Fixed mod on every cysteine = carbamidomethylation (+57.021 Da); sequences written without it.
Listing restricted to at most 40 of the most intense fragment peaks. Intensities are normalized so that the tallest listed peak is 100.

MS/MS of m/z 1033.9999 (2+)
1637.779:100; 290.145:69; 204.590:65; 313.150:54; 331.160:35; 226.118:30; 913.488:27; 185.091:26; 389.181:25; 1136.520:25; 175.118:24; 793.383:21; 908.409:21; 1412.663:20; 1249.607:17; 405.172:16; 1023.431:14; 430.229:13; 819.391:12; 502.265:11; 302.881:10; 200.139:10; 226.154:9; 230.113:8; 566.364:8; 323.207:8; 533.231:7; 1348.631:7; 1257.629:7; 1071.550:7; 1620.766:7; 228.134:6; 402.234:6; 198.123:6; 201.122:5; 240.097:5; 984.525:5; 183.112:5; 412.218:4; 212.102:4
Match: TTQVPQYILDDFIQN[+0.9840]DR (high)
Modified residues: deamidation on N15
Calculated monoisotopic mass: 2065.9956 Da
Error: -5.0 ppm
Intensity explained: 77%
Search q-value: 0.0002
Organism: Mus musculus
Measured neutral mass: 2065.985 Da
Assigned peaks:
1637.779:100 <y13>; 290.145:69 <y2>; 204.590:65 <?>; 313.150:54 <b3-H2O>; 331.160:35 <b3>; 226.118:30 <int(PQ)>; 913.488:27 <?>; 185.091:26 <b2-H2O>; 389.181:25 <int(PQY)>; 1136.520:25 <y9>; 175.118:24 <y1>; 793.383:21 <y6>; 908.409:21 <y7>; 1412.663:20 <y11>; 1249.607:17 <y10>; 405.172:16 <y3>; 1023.431:14 <y8>; 430.229:13 <b4>; 819.391:12 <y13++>; 502.265:11 <int(PQYI)>; 302.881:10 <?>; 200.139:10 <int(QV-CO)>; 226.154:9 <?>; 230.113:8 <int(TQ)>; 566.364:8 <?>; 323.207:8 <?>; 533.231:7 <y4>; 1348.631:7 <?>; 1257.629:7 <?>; 1071.550:7 <?>; 1620.766:7 <?>; 228.134:6 <int(QV)>; 402.234:6 <a4>; 198.123:6 <int(PQ-CO)>; 201.122:5 <?>; 240.097:5 <?>; 984.525:5 <?>; 183.112:5 <?>; 412.218:4 <b4-H2O>; 212.102:4 <int(TQ-H2O)>

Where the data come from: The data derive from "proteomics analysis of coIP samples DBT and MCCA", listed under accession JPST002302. Origin (species): Mus musculus. Sample details: genotype: wild type; treatment: anti-MCCA antibody pull-down. The protease here was trypsin. Spectra from Q Exactive, fragmentation method HCD.